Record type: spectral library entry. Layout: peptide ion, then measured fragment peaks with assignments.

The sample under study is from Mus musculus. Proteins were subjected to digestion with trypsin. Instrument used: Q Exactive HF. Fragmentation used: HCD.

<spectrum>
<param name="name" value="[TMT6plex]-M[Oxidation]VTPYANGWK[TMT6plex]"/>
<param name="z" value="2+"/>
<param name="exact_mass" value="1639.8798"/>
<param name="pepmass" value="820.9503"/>
<mzs>136.08 159.09 173.15 175.12 175.16 176.16 186.15 188.16 188.17 203.18 229.17 230.17 230.18 233.13 248.18 248.19 261.12 273.21 285.21 286.22 287.23 292.19 301.24 301.42 301.43 313.21 313.22 313.24 315.22 315.26 320.23 329.24 332.16 343.25 344.25 358.26 362.17 376.28 377.20 384.17 384.28 386.30 412.28 433.21 441.27 446.20 448.28 465.26 469.30 469.33 476.27 485.33 486.20 495.31 503.23 513.32 562.36 577.32 619.38 661.31 672.28 689.30 699.37 716.39 725.57 733.42 744.42 745.44 766.93 767.92 773.44 787.43 788.95 804.46 816.48 835.41 844.48 907.45 910.45 958.52 967.52 978.49 1015.54 1047.55 1064.57 1121.59 1165.62 1173.63 1201.62 1247.66 1264.69 1330.71 1347.72 1402.74 1405.74 1418.76 1419.76 1421.77 1429.52 1518.22</mzs>
<intensities>4 5 7 2 1 7 5 10 1 1 1 100 13 7 18 1 7 2 19 1 2 2 1 8 3 39 1 2 1 2 1 1 5 2 2 26 1 37 13 1 18 7 35 1 1 5 3 1 12 5 7 13 1 8 1 36 15 6 20 4 1 1 2 3 4 21 2 7 1 1 8 1 15 18 2 1 6 2 2 5 5 1 2 4 36 2 6 3 1 1 5 1 5 1 1 5 8 7 1 1</intensities>
<assignment>"imm. Y" "imm. W" "" "" "" "" "" "" "" "" "" "tag ion" "" "" "" "" "" "" "" "" "" "" "" "" "" "" "" "" "" "" "" "" "int PYA" "" "" "y1-H2O" "int TPY" "y1" "b1" "" "" "" "b2-CH4SO" "int TPYA" "" "int PYAN" "a2" "" "" "" "b2" "" "" "" "int PYANG" "b3-CH4SO" "y2" "b3" "y3" "" "" "int PYANGW" "" "y4-NH3" "" "y4" "" "" "" "" "b5-CH4SO" "y5-NH3" "p-CH4SO(2+)" "y5" "" "" "b6-CH4SO" "" "" "b7-CH4SO" "y6" "" "b8-CH4SO" "y7-NH3" "y7" "" "y8" "" "b9-CH4SO" "y9-NH3" "y9" "" "" "" "" "" "" "" "" ""</assignment>
</spectrum>
Est. probability: 99%